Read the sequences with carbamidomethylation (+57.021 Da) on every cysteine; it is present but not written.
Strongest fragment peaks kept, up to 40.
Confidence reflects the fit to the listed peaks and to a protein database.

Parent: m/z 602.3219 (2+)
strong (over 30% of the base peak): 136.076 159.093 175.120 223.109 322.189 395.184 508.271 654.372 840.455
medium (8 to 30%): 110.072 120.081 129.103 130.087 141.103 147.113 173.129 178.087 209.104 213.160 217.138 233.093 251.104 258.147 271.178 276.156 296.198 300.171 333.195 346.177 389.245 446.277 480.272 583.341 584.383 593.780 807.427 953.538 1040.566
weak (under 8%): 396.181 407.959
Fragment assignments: 147.113 [y1]; 333.195 [y2]; 446.277 [y3]; 583.341 [y4]; 654.372 [y5]; 840.455 [y6]; 953.538 [y7]; 1040.566 [y8]; 251.104 [b2]; 129.103 [y1-H2O]; 130.087 [y1-NH3]; 233.093 [b2-H2O]; 346.177 [b3-H2O]; 223.109 [a2]; 209.104 [int. AH]; 300.171 [int. LW]; 322.189 [int. AHL]; 395.184 [int. WAH]; 508.271 [int. LWAH]; 110.072 [imm. H]; 136.076 [imm. Y]; 159.093 [imm. W]
Suggested sequence: YSLWAHLWK 99%
Modified residues: none
Chemical formula: C61H82N14O12
Calculated mass: 1202.6237 Da
Cleavages seen: 8 of 8
From protein: Phosphatidylinositol-3-phosphate phosphatase MTMR7 (MTMR7, Q9Y216)
Protein's organism: Homo sapiens
Stretches of unproven order: none

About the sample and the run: Sample organism: Homo sapiens. How were the ions fragmented? By HCD.